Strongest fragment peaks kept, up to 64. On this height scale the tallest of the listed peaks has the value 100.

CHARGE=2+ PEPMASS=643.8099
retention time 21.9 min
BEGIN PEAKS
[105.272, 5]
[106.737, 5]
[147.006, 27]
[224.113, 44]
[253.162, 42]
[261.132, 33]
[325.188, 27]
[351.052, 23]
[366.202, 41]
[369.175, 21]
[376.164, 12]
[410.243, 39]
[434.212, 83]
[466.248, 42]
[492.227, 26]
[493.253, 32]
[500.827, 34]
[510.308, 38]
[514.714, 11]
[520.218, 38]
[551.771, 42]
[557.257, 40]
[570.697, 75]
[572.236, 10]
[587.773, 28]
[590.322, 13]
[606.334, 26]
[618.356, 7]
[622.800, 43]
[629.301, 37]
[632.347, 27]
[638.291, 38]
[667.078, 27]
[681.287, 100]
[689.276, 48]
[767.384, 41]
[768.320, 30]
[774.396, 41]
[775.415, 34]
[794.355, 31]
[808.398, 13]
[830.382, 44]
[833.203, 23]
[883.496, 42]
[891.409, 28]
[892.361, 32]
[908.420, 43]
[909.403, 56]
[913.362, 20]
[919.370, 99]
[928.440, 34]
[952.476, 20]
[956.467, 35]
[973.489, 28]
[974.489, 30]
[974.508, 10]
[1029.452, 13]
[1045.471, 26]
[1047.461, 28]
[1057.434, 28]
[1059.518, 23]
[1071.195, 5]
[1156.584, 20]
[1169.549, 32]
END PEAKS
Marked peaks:
681.287: y5
434.212: y3
908.420: y7
493.253: b4
794.355: y6
606.334: b5
1045.471: y8
952.476: b8
514.714: y8-NH3++
Top hit: [Carbamidomethyl]-AIHNIC[Carbamidomethyl]SVC[Carbamidomethyl]R
Confidence: tentative, 55%
Could also be: none

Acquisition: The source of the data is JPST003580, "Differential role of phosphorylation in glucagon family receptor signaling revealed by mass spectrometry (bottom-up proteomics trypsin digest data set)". The sample originates from Homo sapiens. Sample conditions: strain: FreeStyle 293-F; material: cells; treatment: vehicle (DMSO); time: 10 min. Protein digestion was performed with trypsin.